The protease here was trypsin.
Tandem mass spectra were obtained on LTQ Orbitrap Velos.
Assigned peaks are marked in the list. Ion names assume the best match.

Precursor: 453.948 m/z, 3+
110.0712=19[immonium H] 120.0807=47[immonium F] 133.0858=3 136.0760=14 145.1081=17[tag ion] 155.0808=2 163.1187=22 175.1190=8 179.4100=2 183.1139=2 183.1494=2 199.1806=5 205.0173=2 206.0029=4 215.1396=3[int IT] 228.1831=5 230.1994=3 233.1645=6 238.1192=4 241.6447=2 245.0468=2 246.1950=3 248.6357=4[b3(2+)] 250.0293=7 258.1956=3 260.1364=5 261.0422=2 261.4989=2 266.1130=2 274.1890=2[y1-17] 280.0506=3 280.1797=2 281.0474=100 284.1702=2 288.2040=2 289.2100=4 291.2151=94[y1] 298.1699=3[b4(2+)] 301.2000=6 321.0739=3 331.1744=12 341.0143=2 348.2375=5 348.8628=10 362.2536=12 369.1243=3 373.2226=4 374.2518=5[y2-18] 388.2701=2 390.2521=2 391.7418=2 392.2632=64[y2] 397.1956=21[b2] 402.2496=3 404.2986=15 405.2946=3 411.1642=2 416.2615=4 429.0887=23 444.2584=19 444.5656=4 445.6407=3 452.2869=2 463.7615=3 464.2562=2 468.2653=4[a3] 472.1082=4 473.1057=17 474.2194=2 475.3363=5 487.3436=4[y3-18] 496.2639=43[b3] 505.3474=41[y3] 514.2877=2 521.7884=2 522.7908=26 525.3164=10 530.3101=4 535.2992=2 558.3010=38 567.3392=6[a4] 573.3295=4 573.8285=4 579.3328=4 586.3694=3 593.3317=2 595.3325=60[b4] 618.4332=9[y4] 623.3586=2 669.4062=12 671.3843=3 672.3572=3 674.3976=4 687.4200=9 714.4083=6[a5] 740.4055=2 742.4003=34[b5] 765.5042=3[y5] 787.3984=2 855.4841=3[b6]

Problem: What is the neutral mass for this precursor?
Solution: 1358.822 Da; that is (m/z − 1.00728) times 3.

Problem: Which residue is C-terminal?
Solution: That is lysine (K).

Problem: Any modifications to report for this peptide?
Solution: Yes, record an iTRAQ 4-plex tag on the N-terminus and an iTRAQ 4-plex tag on K9.

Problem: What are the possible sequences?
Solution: {"(itraq4)-HDVVFLITK(itraq4)": 0.99}

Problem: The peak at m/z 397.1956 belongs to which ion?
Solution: m/z 397.1956 = b2; the first 2 residues (HD), charge 1+.

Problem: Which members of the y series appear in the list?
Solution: y1, y2, y3, y4 and y5.